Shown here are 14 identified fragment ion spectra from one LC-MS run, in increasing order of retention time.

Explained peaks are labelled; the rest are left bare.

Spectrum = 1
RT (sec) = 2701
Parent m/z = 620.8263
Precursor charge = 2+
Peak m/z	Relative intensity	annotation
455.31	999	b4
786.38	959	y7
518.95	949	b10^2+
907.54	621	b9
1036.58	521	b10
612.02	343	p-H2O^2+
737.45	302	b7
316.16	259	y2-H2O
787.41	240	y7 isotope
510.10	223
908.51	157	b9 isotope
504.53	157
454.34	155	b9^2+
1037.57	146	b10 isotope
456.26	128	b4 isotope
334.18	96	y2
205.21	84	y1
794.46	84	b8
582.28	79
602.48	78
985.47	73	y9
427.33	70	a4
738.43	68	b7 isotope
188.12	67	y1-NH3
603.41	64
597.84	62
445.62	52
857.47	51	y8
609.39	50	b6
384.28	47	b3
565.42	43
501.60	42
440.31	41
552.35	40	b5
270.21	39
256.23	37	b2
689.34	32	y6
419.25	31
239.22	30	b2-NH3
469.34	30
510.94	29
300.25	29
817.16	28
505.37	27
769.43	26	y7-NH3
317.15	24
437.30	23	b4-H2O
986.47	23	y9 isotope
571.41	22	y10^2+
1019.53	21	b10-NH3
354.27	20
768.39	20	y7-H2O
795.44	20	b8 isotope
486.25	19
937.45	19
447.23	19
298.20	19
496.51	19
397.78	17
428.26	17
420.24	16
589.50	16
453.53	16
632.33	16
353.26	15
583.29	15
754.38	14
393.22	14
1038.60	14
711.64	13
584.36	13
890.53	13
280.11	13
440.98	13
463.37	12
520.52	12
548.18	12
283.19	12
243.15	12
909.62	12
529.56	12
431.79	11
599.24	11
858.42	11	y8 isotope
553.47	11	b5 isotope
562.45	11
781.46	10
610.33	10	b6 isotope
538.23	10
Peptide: VRQAPGQGLEW
ID confidence: 0.99
Next best: none found
Formula: C55H85N17O16 | Precursor mass error: +1.6 ppm | Matched intensity: 81%

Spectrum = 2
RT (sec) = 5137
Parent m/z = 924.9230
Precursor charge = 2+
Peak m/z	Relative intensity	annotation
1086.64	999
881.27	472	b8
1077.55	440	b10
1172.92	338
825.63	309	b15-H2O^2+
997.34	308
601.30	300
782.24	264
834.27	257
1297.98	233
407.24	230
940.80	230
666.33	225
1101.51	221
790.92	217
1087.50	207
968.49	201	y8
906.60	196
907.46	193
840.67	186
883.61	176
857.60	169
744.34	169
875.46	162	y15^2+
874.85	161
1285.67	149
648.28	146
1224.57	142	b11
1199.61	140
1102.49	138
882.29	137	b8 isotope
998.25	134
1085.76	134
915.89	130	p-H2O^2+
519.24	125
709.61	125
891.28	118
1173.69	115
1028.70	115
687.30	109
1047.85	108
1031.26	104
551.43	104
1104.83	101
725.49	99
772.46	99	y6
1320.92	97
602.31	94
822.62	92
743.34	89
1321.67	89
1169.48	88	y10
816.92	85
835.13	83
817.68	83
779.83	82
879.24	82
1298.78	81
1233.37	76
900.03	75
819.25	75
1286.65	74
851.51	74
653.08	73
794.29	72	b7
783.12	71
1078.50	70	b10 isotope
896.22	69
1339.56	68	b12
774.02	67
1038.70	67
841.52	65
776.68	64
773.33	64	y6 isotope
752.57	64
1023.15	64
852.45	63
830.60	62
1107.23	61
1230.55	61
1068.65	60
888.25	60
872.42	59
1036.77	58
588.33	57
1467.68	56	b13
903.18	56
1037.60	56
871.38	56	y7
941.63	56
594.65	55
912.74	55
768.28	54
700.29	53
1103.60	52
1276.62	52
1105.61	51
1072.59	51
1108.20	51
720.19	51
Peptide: VHDVNDNSPVFDQLSY
ID confidence: 0.99
Next best: none found
Formula: C81H117N21O29 | Precursor mass error: -0.6 ppm | Matched intensity: 20% | Source protein: Protocadherin Fat 4 (FAT4, Q6V0I7)

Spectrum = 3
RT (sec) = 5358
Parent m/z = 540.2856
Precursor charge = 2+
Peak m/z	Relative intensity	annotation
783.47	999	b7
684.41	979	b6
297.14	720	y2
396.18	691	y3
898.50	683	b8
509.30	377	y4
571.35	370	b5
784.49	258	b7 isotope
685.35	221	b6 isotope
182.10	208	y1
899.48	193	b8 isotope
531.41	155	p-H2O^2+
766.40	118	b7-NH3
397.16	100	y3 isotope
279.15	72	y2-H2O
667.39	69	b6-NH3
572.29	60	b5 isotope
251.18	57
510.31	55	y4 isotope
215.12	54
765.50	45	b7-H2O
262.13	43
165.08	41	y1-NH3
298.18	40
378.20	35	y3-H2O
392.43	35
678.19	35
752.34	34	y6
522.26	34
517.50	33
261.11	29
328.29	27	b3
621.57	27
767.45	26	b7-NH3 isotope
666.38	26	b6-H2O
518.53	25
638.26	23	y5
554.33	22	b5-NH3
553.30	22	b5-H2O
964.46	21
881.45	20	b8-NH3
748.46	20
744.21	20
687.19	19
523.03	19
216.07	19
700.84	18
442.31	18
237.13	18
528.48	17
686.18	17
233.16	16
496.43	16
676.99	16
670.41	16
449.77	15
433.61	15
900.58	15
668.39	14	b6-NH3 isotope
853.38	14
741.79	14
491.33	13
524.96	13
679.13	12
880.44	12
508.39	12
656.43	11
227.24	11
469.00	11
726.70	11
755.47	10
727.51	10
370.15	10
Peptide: LITNEIVDY
ID confidence: 0.99
Next best: none found
Formula: C49H78N10O17 | Precursor mass error: +1.9 ppm | Matched intensity: 88% | Source protein: Tripeptidyl-peptidase 1 (TPP1, O14773)

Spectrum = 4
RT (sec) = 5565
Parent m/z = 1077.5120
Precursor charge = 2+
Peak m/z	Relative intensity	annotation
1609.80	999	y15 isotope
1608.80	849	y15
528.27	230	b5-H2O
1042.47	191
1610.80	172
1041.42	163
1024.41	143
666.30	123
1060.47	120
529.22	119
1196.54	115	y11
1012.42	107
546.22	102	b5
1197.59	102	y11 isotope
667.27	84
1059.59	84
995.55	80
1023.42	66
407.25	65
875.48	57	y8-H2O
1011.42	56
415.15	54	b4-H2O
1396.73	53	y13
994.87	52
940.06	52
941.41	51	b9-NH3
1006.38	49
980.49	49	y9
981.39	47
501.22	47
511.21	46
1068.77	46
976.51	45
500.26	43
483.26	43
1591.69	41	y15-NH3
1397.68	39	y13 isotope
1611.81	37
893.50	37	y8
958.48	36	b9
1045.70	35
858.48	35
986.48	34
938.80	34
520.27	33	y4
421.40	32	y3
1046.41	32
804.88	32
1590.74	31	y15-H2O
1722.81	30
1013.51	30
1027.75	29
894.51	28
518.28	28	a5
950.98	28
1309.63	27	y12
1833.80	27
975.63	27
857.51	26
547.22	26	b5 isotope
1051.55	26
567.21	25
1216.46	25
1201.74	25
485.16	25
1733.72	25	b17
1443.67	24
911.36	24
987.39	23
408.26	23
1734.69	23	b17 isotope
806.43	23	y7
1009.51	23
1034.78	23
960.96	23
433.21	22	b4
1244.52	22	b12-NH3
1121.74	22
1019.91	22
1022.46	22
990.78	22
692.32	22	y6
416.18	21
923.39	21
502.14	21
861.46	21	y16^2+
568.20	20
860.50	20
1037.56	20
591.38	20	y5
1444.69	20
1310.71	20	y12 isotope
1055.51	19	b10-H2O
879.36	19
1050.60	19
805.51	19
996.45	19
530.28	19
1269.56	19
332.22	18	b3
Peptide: C[Carbamidomethyl]GNTIPDSIDTSSNTAVVRF
ID confidence: 0.99
Next best: none found
Formula: C89H144N26O34S | Precursor mass error: +1.6 ppm | Matched intensity: 51% | Source protein: Cubilin (CUBN, O60494)

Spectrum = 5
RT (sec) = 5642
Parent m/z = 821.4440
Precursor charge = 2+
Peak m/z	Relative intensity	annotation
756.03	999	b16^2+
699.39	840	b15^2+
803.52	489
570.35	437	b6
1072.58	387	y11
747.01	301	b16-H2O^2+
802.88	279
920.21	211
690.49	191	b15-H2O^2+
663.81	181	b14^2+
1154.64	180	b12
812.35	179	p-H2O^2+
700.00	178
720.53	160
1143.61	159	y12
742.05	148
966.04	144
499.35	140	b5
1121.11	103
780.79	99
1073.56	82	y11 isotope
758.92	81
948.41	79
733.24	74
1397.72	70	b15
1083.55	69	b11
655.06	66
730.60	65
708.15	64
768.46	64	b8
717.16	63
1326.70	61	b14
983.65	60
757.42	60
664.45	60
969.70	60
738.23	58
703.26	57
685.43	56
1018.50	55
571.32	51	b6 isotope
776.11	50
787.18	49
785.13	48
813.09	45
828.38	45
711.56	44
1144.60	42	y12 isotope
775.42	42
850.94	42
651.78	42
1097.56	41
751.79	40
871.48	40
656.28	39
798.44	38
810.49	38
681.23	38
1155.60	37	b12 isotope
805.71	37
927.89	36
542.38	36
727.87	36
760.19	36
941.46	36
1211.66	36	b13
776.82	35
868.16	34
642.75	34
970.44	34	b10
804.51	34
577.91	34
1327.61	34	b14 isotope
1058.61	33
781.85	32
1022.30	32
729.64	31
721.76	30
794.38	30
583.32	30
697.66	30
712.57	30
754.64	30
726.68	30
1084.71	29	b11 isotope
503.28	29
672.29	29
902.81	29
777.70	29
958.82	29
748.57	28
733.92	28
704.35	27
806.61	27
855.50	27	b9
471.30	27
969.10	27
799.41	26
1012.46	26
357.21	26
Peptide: RSAALAPTSDLAGDALL
ID confidence: 0.99
Next best: none found
Formula: C70H120N20O25 | Precursor mass error: +0.1 ppm | Matched intensity: 50% | Source protein: Glutathione hydrolase 6 (GGT6, Q6P531)

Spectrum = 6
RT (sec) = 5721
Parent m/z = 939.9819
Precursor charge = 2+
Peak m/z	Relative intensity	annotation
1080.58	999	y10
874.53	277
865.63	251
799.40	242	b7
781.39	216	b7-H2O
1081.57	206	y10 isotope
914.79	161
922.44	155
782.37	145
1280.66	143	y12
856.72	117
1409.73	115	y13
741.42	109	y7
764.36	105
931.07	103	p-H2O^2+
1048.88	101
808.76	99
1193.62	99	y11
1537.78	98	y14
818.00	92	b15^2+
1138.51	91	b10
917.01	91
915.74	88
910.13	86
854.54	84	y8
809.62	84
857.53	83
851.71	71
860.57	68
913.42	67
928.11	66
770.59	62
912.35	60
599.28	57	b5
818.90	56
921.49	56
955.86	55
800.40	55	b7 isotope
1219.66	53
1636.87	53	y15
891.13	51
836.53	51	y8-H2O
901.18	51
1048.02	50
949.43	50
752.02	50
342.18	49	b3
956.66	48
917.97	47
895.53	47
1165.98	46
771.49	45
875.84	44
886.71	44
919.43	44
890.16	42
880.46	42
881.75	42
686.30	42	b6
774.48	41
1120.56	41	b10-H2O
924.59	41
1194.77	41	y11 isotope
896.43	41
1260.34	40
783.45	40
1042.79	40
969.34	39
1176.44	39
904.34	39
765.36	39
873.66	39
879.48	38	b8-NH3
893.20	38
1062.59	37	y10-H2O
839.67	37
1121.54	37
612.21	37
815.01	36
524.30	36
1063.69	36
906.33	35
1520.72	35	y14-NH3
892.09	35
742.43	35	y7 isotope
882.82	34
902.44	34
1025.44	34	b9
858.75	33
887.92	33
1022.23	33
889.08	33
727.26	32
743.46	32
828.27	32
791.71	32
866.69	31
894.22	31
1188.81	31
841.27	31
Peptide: NQVQESLPELSNHASIL
ID confidence: 0.99
Next best: none found
Formula: C80H131N23O29 | Precursor mass error: +0.5 ppm | Matched intensity: 42% | Source protein: Inter-alpha-trypsin inhibitor heavy chain H1 (ITIH1, P19827)

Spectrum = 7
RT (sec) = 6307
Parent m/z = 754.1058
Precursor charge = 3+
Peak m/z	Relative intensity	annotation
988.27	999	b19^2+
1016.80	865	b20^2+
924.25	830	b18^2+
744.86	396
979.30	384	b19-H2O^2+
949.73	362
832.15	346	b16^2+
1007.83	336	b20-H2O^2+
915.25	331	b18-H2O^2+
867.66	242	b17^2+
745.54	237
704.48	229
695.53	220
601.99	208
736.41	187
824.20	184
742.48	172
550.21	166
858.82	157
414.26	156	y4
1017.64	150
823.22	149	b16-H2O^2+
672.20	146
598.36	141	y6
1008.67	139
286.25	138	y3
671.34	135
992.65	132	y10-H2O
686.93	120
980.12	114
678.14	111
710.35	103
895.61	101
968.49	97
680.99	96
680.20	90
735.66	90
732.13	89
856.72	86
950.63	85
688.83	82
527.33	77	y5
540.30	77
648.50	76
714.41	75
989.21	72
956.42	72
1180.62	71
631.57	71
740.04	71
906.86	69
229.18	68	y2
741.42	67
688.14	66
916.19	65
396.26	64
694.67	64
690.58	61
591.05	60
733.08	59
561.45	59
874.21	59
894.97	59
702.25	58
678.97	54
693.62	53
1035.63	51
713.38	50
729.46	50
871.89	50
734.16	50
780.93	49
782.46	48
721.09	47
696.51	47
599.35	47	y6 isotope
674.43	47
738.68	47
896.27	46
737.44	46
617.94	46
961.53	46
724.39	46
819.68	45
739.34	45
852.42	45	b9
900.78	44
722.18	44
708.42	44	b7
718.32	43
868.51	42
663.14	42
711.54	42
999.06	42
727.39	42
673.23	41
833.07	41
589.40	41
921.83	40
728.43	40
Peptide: QVAALPKGSRIEIEAVAIQGPL
ID confidence: 0.90
Next best: none found
Formula: C101H174N28O30 | Precursor mass error: +0.2 ppm | Matched intensity: 42% | Source protein: 2-iminobutanoate/2-iminopropanoate deaminase (RIDA, P52758)

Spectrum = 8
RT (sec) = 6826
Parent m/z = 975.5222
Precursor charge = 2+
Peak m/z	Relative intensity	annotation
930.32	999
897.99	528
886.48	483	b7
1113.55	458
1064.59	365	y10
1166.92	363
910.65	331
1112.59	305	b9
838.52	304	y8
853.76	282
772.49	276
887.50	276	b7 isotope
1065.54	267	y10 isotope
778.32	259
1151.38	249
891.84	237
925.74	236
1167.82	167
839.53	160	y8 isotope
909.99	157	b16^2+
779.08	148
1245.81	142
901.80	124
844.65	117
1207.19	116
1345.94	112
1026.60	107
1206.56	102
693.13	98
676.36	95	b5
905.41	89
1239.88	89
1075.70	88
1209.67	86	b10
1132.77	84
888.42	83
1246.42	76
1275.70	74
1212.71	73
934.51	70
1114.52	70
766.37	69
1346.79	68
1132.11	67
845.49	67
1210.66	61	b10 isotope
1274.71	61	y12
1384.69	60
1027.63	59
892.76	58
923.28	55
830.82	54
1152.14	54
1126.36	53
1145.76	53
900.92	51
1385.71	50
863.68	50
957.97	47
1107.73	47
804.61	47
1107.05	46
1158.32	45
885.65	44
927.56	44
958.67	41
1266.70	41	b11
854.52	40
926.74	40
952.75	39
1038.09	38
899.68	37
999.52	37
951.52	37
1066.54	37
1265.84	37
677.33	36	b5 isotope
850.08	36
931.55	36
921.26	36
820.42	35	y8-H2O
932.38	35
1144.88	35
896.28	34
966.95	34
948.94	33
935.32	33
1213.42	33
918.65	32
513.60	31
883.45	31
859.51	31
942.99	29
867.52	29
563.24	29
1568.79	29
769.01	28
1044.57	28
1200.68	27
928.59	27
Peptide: RLENYPIPEPGPNEVLL
ID confidence: 0.98
Next best: none found
Formula: C89H140N22O27 | Precursor mass error: +2.1 ppm | Matched intensity: 24% | Source protein: Sorbitol dehydrogenase (SORD, Q00796)

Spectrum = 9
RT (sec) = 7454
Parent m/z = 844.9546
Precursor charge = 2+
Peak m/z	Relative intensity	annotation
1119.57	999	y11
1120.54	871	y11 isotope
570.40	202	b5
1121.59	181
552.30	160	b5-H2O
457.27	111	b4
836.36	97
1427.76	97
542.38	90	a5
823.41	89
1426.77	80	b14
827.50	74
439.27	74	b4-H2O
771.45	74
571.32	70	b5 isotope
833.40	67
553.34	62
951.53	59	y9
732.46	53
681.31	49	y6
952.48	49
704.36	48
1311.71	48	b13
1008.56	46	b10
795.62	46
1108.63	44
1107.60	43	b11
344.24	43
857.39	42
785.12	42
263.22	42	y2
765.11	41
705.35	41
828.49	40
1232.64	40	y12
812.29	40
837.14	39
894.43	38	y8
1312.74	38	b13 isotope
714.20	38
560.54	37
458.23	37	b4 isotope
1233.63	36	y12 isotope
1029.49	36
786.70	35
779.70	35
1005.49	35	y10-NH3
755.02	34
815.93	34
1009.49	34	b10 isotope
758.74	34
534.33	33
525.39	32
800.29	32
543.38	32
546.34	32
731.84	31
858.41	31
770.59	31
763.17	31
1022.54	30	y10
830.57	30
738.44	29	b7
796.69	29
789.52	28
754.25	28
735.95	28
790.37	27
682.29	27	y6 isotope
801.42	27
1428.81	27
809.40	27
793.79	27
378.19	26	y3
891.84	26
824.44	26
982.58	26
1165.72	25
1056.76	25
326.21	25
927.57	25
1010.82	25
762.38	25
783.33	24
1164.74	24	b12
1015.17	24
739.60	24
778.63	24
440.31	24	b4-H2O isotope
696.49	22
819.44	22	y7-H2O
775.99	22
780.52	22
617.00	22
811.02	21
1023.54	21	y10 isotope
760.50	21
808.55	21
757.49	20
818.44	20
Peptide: LLTEIPAGGRVGFDPF
ID confidence: 0.99
Next best: none found
Formula: C79H121N19O22 | Precursor mass error: +0.8 ppm | Matched intensity: 56% | Source protein: Xaa-Pro aminopeptidase 2 (XPNPEP2, O43895)

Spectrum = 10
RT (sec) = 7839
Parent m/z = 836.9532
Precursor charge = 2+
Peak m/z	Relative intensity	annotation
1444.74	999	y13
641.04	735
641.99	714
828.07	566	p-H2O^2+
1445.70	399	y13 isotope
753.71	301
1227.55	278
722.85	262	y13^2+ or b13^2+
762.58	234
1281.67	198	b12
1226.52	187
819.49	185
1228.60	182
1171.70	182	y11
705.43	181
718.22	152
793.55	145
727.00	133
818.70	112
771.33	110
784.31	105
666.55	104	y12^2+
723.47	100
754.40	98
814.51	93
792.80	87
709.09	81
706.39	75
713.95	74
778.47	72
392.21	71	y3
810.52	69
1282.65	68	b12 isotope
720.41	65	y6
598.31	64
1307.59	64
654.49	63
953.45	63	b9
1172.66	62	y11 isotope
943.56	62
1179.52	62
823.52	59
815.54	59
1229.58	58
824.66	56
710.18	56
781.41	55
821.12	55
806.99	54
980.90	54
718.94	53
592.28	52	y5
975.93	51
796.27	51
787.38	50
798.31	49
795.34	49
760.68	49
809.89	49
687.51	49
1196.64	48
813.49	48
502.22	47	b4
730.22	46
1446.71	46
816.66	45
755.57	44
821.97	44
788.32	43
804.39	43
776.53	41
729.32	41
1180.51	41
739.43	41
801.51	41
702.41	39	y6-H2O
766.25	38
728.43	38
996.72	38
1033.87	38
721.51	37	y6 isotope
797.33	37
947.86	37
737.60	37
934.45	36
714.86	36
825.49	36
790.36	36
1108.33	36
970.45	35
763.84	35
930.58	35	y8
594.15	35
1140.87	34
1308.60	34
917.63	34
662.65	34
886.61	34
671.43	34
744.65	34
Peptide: DILC[Carbamidomethyl]PSGPIKSLYPL
ID confidence: 0.98
Next best: none found
Formula: C77H125N17O22S | Precursor mass error: +0.8 ppm | Matched intensity: 31% | Source protein: Beta-galactosidase (GLB1, P16278)

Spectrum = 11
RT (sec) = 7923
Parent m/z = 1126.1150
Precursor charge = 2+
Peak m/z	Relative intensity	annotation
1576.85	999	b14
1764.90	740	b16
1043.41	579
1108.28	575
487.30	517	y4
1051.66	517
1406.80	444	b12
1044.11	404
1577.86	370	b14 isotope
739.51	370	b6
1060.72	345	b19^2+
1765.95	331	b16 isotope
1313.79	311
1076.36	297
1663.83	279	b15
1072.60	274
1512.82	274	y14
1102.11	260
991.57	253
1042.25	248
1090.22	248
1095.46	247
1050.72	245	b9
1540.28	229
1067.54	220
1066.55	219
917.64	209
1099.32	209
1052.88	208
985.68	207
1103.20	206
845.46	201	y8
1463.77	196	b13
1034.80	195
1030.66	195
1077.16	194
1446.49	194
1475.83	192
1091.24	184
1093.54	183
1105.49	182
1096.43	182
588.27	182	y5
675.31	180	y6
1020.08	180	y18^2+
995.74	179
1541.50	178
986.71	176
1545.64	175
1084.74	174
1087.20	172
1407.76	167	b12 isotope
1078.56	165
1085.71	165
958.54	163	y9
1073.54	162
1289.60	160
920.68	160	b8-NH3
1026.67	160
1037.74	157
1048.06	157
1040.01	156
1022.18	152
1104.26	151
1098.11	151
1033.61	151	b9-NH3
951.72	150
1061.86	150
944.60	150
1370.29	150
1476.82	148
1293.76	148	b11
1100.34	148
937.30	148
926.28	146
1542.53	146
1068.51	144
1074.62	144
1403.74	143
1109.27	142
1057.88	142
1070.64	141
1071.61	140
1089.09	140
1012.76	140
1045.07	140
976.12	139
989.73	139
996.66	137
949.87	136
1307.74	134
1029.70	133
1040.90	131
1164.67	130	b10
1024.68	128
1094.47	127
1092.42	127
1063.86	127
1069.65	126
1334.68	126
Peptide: VIQELRPTLNELGISTPEEL
ID confidence: 0.99
Next best: none found
Formula: C99H167N25O34 | Precursor mass error: +2.1 ppm | Matched intensity: 31% | Source protein: Cytochrome c oxidase subunit 5A, mitochondrial (COX5A, P20674)

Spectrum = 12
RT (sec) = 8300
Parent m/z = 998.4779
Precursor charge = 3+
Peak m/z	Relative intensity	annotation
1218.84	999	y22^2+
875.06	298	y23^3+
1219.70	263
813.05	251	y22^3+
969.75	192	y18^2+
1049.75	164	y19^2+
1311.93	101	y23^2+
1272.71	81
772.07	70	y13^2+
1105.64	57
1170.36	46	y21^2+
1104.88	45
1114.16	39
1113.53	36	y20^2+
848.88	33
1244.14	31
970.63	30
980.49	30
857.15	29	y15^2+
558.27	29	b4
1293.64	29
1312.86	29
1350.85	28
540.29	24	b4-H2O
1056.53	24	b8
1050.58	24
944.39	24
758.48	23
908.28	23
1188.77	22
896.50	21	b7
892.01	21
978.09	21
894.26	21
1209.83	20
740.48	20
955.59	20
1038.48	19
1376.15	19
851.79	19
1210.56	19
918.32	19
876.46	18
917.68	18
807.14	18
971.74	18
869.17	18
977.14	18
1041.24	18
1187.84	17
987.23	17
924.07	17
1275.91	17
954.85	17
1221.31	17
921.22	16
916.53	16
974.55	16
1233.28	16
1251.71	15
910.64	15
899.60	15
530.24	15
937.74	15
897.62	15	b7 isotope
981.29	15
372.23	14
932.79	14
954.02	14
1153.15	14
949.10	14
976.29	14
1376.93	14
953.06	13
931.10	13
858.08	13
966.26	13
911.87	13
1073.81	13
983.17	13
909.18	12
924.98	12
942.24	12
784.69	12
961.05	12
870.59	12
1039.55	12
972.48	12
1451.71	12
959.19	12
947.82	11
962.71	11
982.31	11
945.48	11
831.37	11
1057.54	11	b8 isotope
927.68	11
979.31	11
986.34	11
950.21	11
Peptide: ELEWPIQC[Carbamidomethyl]PGAGLPVC[Carbamidomethyl]TPEKDFAEHL
ID confidence: 0.90
Next best: none found
Formula: C134H201N33O41S2 | Precursor mass error: +0.7 ppm | Matched intensity: 56% | Source protein: Vitamin K-dependent protein Z (PROZ, P22891)

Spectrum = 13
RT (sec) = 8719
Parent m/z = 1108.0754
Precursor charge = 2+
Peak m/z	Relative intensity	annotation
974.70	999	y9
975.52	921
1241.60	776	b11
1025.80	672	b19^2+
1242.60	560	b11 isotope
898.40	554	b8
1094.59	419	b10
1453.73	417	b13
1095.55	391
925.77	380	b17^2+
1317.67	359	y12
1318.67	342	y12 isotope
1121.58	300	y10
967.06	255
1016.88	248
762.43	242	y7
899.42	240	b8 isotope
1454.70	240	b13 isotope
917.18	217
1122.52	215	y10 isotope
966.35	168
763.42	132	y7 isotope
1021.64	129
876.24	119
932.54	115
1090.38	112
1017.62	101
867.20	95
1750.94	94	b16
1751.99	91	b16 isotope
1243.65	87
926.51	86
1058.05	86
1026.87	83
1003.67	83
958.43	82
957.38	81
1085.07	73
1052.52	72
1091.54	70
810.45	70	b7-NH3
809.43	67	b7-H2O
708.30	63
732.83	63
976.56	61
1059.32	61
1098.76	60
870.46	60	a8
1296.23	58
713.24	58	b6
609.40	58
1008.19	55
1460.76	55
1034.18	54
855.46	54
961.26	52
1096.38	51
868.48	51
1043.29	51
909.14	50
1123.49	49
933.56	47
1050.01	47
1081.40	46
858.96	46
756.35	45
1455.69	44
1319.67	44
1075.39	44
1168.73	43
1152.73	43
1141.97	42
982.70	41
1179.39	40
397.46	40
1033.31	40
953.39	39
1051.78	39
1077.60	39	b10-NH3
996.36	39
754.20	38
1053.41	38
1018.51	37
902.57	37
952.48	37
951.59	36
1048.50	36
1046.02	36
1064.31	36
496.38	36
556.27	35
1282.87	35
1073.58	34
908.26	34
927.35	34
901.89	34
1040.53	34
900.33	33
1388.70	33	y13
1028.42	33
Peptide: VRDLNDNAPVFPDPSIVVTF
ID confidence: 0.98
Next best: none found
Formula: C101H155N25O31 | Precursor mass error: +1.9 ppm | Matched intensity: 55% | Source protein: Protocadherin Fat 4 (FAT4, Q6V0I7)

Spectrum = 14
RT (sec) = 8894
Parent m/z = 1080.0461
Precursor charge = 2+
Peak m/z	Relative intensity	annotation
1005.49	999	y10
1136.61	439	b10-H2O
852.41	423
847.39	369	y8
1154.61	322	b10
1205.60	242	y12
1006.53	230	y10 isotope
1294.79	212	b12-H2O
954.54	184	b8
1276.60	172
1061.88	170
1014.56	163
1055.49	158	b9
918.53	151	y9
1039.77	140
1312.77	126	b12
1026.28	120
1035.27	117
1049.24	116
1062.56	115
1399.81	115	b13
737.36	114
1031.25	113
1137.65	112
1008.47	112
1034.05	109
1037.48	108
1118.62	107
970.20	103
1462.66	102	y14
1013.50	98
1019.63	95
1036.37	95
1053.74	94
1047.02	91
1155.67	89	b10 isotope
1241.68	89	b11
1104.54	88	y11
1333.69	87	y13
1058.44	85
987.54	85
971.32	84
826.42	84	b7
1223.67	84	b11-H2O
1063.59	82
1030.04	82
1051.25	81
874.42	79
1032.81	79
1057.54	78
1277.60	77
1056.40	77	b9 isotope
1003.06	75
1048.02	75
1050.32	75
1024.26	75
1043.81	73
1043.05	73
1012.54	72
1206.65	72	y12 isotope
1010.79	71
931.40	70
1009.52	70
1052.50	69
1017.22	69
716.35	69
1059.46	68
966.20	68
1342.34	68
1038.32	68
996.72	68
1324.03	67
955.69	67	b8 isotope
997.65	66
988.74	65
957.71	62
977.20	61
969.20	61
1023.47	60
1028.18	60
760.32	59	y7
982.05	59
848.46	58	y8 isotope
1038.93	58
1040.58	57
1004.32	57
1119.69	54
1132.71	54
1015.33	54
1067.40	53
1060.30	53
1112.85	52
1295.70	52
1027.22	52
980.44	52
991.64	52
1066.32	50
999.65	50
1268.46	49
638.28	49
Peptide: TIQQLLEQTVSASDADQQAL
ID confidence: 0.90
Next best: none found
Formula: C90H151N25O36 | Precursor mass error: +1.1 ppm | Matched intensity: 41% | Source protein: Inter-alpha-trypsin inhibitor heavy chain H4 (ITIH4, Q14624)

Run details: Sample origin: Homo sapiens. The sample: method: Orbitrap Fusion Lumos, chymotrypsin digest, CID. Peptides were generated by digestion with chymotrypsin. Fragmentation: CID. Fragment tolerance: 0.5 m/z.